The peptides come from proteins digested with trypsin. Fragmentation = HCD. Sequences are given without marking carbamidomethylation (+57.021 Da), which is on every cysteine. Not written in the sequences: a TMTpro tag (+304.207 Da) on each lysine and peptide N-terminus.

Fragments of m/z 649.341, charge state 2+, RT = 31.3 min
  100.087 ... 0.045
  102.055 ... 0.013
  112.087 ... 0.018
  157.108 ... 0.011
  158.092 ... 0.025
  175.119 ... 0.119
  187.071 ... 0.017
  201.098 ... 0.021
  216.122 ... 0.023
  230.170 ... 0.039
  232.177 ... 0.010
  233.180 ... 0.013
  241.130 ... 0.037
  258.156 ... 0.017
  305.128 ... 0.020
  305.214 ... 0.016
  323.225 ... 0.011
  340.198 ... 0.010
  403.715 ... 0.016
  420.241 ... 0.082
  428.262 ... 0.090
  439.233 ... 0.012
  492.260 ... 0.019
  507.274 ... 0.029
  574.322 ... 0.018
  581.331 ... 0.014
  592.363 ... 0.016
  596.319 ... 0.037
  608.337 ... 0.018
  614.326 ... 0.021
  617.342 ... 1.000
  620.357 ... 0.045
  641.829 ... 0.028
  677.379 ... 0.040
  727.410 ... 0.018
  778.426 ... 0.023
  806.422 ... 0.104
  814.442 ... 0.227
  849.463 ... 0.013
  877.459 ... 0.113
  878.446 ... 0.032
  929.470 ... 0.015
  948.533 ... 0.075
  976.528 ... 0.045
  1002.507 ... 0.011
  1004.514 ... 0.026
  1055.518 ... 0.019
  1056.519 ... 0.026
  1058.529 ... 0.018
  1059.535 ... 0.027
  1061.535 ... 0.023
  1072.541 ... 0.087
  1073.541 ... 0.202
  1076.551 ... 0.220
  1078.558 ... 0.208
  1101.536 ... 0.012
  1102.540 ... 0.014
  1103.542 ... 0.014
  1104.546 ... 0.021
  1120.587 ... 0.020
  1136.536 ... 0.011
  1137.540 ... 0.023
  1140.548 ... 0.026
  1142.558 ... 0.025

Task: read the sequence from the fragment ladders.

The precursor's neutral mass is 1296.667 Da, given m/z 649.341 and charge 2+.

y ladder as read from the C-terminus, with water plus a proton (19.018) as the base:
y1 175.119: +156.101 = R
y 492.260: +317.141 = a gap that this step does not resolve
y 878.446: +386.186 = a gap that this step does not resolve
MH+ exceeds the last y ion by 419.23, corresponding to D with the terminal +304.21

b ladder as read from the N-terminus, with a proton (1.007) as the base:
b1 420.241: +419.234 = D with the terminal +304.21
b2 507.274: +87.033 = S
b3 620.357: +113.083 = L/I
b4 677.379: +57.022 = G
b5 806.422: +129.043 = E
b6 877.459: +71.037 = A
b7 976.528: +99.069 = V
What is left from the last b ion to MH+ less water: 303.14 = a gap, perhaps M(+15.99) + R

The complement of y 175.119 lies 147.03 from b 976.528: M(+15.99)

It matches DSLGEAVM[+15.9949]R, which is 1296.667 Da by calculation. The masses do not tell L from I, so that choice is not read from the ladders.

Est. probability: 0.99
Assignments: 175.119 [y1+ +R], 492.260 [y4+ +AVM[+15.9949]], 878.446 [y8+], 420.241 [b1+ +D], 507.274 [b2+ +S], 620.357 [b3+ +L], 677.379 [b4+ +G], 806.422 [b5+ +E], 877.459 [b6+ +A], 976.528 [b7+ +V], 157.108 [y1-H2O+], 158.092 [y1-NH3+], 258.156 [y2-CH4SO+], 305.128 [y2-NH3+], 428.262 [y4-CH4SO+], 614.326 [y6-CH4SO+], 727.410 [y7-CH4SO+], 814.442 [y8-CH4SO+], 592.363 [a3+], 778.426 [a5+], 849.463 [a6+], 948.533 [a7+], 617.342 [parent-CH4SO++], 102.055 [imm. E], 112.087 [imm. R-NH3], 305.214 [cleaved tag]